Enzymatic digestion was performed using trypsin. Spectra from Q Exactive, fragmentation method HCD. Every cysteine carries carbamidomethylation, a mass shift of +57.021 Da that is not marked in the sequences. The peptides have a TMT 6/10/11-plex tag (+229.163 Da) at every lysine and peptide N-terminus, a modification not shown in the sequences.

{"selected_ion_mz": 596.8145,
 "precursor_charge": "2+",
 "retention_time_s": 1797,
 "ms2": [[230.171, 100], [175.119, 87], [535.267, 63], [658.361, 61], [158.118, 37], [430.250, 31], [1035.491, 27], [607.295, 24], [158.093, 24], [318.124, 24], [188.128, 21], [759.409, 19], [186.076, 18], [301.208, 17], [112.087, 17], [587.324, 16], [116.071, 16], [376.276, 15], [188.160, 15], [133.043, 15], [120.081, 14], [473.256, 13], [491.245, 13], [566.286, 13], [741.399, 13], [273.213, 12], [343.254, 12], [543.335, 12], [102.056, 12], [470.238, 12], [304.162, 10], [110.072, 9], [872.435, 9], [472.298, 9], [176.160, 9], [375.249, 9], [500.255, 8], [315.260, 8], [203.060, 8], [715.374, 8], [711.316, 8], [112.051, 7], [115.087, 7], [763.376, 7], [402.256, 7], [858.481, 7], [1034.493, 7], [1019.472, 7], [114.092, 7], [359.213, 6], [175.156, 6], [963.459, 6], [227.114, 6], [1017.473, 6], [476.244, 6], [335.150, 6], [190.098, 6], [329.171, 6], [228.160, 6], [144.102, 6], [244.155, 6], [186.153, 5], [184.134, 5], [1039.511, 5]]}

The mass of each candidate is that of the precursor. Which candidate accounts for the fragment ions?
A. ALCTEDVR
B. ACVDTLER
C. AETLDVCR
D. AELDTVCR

The answer is AELDTVCR, option D. Count the b and y ions that match: 2 for A, 3 for B, 7 for C and 10 for D.

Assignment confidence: 99%
Annotated peaks:
230.171: intact tag
175.119: y1
535.267: y4
658.361: b4
430.250: b2
158.093: y1-NH3
318.124: y2-NH3
759.409: b5
301.208: b1
112.087: R-NH3 immonium
133.043: C(cam) immonium
741.399: b5-H2O
273.213: a1
543.335: b3
102.056: E immonium
763.376: y6
402.256: a2
858.481: b6
335.150: y2